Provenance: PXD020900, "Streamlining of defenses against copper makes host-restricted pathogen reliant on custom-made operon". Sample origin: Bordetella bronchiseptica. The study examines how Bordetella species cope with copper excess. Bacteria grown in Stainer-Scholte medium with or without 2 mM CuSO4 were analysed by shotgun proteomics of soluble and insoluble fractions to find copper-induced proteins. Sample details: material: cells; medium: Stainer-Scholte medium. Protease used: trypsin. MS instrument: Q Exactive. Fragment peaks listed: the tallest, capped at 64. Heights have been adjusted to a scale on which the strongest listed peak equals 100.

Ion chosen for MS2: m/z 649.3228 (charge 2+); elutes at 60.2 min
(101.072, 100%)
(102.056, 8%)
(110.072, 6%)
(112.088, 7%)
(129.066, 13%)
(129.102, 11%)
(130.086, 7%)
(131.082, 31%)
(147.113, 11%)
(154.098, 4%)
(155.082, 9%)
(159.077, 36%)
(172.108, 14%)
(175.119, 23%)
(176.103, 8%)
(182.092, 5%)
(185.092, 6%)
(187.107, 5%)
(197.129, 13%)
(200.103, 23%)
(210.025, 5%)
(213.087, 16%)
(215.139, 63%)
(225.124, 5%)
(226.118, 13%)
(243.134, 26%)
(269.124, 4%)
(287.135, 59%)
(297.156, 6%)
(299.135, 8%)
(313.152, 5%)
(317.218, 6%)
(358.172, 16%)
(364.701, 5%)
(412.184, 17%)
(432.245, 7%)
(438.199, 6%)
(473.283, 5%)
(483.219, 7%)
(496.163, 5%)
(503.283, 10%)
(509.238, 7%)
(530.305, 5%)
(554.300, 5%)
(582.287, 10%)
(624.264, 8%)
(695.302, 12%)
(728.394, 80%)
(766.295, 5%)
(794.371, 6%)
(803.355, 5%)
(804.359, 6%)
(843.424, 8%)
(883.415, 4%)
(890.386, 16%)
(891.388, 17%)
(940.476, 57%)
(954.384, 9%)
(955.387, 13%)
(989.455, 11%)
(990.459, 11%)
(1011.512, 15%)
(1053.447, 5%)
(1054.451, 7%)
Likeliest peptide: SAQAPDPQADAVK
Match probability: 99%
Chemical formula: C54H88N16O21; Monoisotopic mass: 1296.6310 Da; Error: +0.0 ppm; Bonds covered: 9 of 12
Peak labels: 101.072 [immonium Q], 728.394 [y7], 287.135 [b3], 940.476 [y9], 159.077 [b2], 131.082 [a2], 412.184 [internal-QAPD], 358.172 [b4], 1011.512 [y10], 147.113 [y1], 129.102 [y1-H2O], 503.283 [y5], 582.287 [internal-PQADAV], 624.264 [internal-PDPQAD], 843.424 [y8], 130.086 [y1-NH3], 432.245 [y4], 483.219 [internal-PQADA], 509.238 [internal-PDPQA], 297.156 [internal-QAP], 438.199 [b5-NH3], 317.218 [y3], 364.701 [y7^2+], 269.124 [b3-H2O]